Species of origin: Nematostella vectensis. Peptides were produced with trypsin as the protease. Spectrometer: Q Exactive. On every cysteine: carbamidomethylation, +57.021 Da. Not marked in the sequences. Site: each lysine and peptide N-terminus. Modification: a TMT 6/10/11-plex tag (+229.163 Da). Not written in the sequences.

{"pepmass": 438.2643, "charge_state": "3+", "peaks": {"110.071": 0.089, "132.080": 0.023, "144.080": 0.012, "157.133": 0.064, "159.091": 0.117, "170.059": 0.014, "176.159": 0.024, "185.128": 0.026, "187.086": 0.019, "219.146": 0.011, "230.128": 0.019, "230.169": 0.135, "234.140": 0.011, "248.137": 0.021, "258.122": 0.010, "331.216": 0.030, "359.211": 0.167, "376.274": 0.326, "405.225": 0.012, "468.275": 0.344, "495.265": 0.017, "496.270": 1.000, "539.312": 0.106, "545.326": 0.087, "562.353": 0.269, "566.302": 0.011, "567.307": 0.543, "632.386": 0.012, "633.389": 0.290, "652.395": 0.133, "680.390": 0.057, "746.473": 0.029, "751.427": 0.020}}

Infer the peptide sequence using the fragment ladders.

Neutral precursor mass: 1311.771 Da, from m/z 438.2643 at charge 3+.

Reading the y ions from the C-terminus, with water plus a proton (19.018) as the start:
y1 376.274: +357.256 = K(+229.16)
y2 562.353: +186.079 = W
y3 633.389: +71.036 = A
y4 746.473: +113.084 = L/I
Beyond the last y ion, up to the whole peptide (MH+): 566.31 = a stretch of undetermined residues

b ions read from the N-terminal end; the starting point is a proton (1.007):
b1 359.211: +358.204 = E with the terminal +229.16
b2 496.270: +137.059 = H
b3 567.307: +71.037 = A
b4 680.390: +113.083 = L/I
b5 751.427: +71.037 = A
The last b ion falls 543.34 short of MH+ minus water, which corresponds to possibly K(+229.16) + W

Assigned peptide EHAIAWK, theoretical mass 1311.771 Da. The masses do not tell L from I, so that choice is not read from the ladders.

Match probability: 0.99
Peak annotations: y1 = 376.274, y2 = 562.353, y3 = 633.389, y4 = 746.473, b1 = 359.211, b2 = 496.270, b3 = 567.307, b4 = 680.390, b5 = 751.427, y2-NH3 = 545.326, a1 = 331.216, a2 = 468.275, a3 = 539.312, a4 = 652.395, int(AI-CO) = 157.133, int(AI) = 185.128, int(AW-CO) = 230.128, int(AW) = 258.122, imm. H = 110.071, imm. W = 159.091, tag ion = 230.169